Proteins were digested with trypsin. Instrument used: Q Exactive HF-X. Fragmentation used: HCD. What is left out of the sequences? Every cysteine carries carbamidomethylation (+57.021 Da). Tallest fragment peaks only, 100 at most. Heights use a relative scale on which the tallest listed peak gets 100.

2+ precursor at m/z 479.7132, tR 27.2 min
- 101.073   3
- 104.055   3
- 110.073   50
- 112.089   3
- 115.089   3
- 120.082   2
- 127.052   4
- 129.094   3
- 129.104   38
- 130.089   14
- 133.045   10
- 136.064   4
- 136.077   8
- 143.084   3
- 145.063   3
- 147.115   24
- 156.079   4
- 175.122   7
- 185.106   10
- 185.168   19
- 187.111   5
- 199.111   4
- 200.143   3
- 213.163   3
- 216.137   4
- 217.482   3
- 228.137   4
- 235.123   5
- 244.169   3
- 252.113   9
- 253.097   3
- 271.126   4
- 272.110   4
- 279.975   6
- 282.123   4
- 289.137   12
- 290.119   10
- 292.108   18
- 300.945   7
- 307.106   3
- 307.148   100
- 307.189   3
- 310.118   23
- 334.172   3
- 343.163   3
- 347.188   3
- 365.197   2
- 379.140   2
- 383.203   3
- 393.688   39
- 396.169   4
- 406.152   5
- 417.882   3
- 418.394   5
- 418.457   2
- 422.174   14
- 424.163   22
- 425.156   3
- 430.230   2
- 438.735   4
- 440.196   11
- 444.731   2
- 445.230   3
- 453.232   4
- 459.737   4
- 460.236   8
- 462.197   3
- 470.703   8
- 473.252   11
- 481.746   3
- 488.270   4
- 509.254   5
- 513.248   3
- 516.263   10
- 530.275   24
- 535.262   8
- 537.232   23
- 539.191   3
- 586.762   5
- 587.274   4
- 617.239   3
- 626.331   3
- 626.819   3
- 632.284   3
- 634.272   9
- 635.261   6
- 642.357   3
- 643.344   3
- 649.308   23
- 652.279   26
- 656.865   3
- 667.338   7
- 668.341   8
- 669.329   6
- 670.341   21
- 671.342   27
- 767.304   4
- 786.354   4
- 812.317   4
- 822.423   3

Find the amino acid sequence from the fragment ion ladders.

For the precursor at m/z 479.7132 in charge state 2+, the neutral mass is 957.412 Da.

y series from the C-terminal end, starting value H2O + H+ (19.018):
y1 147.115: +128.097 = K
y2 307.148: +160.033 = C(+57.02)
y3 422.174: +115.026 = D
y4 535.262: +113.088 = L/I
y5 649.308: +114.046 = N
The whole peptide (MH+) lies 309.11 above the last y ion, matching a gap, left open

The b series is read from the N-terminus and starts from a proton (1.007):
b? 310.118: +309.111 = a gap, left open
b? 424.163: +114.045 = N
b? 652.279: +228.116 = a gap consistent with D + L/I, or E + V
b? 812.317: +160.038 = C(+57.02)
Subtracting water and the last b ion from MH+: 128.09 = K

Together the steps give {309.111}NLDCK, with each open stretch written as its mass. Read L as L or I.

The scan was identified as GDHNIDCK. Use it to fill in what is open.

Gap 309.111 -> GDH (309.107)
Total: 957.397 Da calculated, 957.412 Da from the precursor.

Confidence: confident
Peak labels:
147.115 → y1
307.148 → y2
422.174 → y3
535.262 → y4
649.308 → y5
393.688 → y6 2+
310.118 → b3
424.163 → b4
652.279 → b6
812.317 → b7
129.104 → y1-H2O
130.089 → y1-NH3
289.137 → y2-H2O
290.119 → y2-NH3
632.284 → y5-NH3
292.108 → b3-H2O
406.152 → b4-H2O
634.272 → b6-H2O
145.063 → a2
282.123 → a3
396.169 → a4
470.703 → prec-H2O 2+
200.143 → NI-CO internal
228.137 → NI internal
252.113 → HN internal
253.097 → DH internal
365.197 → HNI internal
110.073 → imm H
133.045 → imm C(cam)